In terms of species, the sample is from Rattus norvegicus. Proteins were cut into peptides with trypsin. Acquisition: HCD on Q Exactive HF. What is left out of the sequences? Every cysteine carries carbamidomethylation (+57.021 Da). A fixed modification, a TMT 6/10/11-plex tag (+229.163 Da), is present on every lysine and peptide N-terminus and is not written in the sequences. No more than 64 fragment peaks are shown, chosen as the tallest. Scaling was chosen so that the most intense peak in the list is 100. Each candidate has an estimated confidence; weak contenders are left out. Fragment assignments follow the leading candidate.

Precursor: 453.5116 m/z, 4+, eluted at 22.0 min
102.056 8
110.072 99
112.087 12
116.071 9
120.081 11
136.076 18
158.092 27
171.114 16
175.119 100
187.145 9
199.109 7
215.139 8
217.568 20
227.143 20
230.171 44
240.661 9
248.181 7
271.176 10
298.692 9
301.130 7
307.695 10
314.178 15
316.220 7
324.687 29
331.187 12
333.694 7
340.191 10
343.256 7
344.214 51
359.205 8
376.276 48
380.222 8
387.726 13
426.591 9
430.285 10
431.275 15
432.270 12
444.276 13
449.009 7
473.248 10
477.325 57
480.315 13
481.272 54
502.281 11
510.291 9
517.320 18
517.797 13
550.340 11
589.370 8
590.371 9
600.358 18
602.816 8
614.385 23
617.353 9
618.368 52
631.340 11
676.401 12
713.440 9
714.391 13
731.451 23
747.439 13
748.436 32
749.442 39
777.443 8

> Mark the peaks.
102.056 -> immonium E, 110.072 -> immonium H, 136.076 -> immonium Y, 230.171 -> tag ion, 298.692 -> y3-H2O^2, 307.695 -> y3^2, 316.220 -> a1, 331.187 -> b4-H2O^2, 340.191 -> b4^2, 344.214 -> b1, 376.276 -> y1, 380.222 -> y4-H2O^2, 387.726 -> b5-H2O^2, 449.009 -> prec-H2O^4, 477.325 -> y2, 481.272 -> b2, 510.291 -> y6^2, 517.797 -> b7^2, 614.385 -> y3, 617.353 -> y8^2, 777.443 -> y4

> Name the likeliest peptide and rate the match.
1. NHPTLIEYHTK [99%]

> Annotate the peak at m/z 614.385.
m/z 614.385, ion y3, the last 3 residues (HTK), charge 1+.

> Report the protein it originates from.
Apolipoprotein A-I (Apoa1, P04639), residues 202 to 212.

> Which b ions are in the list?
b1, b2, b4 and b7.

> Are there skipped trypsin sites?
No site was missed.